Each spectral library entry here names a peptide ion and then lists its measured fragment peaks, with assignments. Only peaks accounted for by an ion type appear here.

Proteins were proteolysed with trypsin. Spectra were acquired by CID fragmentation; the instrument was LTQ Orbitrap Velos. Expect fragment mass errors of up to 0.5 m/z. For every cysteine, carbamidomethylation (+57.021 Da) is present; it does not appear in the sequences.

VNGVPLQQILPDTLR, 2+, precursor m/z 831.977
[271.13, 56] <b3>
[342.32, 55] <a4>
[352.19, 56] <b4-H2O>
[370.21, 82] <b4>
[389.27, 104] <y3>
[467.29, 50] <b5>
[504.29, 32] <y4>
[580.39, 80] <b6>
[581.35, 33] <b6 iso1>
[584.39, 73] <y5-NH3>
[601.34, 930] <y5>
[602.36, 228] <y5 iso1>
[647.58, 950] <y11^2>
[714.46, 341] <y6>
[715.45, 118] <y6 iso1>
[725.50, 51] <y13^2>
[932.51, 88] <b9-NH3>
[933.58, 38] <b9-NH3 iso1>
[938.61, 32] <y8-NH3>
[949.64, 84] <b9>
[950.56, 58] <b9 iso1>
[955.62, 182] <y8>
[956.60, 89] <y8 iso1>
[1044.68, 41] <b10-H2O>
[1045.60, 198] <b10-NH3>
[1046.63, 105] <b10-NH3 iso1>
[1062.66, 205] <b10>
[1063.66, 100] <b10 iso1>
[1083.59, 80] <y9>
[1084.66, 45] <y9 iso1>
[1196.83, 34] <y10>
[1274.76, 36] <b12>
[1293.80, 999] <y11>
[1294.79, 687] <y11 iso1>
Match probability: 99%

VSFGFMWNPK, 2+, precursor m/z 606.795
[187.08, 111] <b2>
[244.24, 105] <y2>
[316.22, 80] <b3-H2O>
[341.24, 66] <y3-NH3>
[358.23, 303] <y3>
[359.26, 79] <y3 iso1>
[513.86, 999] <y8^2>
[520.26, 124] <b5-H2O>
[538.28, 125] <b5>
[544.31, 631] <y4>
[545.40, 110] <y4 iso1>
[557.42, 105] <y9^2>
[651.33, 122] <b6-H2O>
[669.40, 145] <b6>
[675.33, 834] <y5>
[676.37, 204] <y5 iso1>
[822.40, 437] <y6>
[823.44, 88] <y6 iso1>
[837.43, 129] <b7-H2O>
[855.49, 163] <b7>
[879.43, 588] <y7>
[880.48, 214] <y7 iso1>
[952.50, 76] <b8-NH3>
[969.49, 125] <b8>
[1026.50, 372] <y8>
[1027.53, 184] <y8 iso1>
[1113.50, 84] <y9>
Match probability: 99%

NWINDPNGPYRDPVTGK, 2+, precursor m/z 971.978
[301.16, 46] <b2>
[305.15, 41] <y3>
[414.17, 145] <b3>
[483.32, 34] <y5-H2O>
[501.29, 413] <y5>
[502.26, 68] <y5 iso1>
[626.26, 60] <b5-NH3>
[643.27, 201] <b5>
[644.28, 34] <b5 iso1>
[650.96, 425] <y12^2>
[740.27, 40] <b6>
[821.95, 103] <y15^2>
[1089.57, 64] <y10>
[1090.65, 39] <y10 iso1>
[1203.59, 40] <y11>
[1282.73, 57] <y12-H2O>
[1300.67, 999] <y12>
[1301.68, 608] <y12 iso1>
[1327.61, 68] <b11>
[1328.69, 60] <b11 iso1>
[1425.69, 117] <b12-NH3>
[1426.71, 93] <b12-NH3 iso1>
[1442.65, 583] <b12>
[1443.66, 444] <b12 iso1>
[1529.82, 91] <y14>
[1530.78, 52] <y14 iso1>
[1638.74, 87] <b14>
[1639.78, 90] <b14 iso1>
Match probability: 99%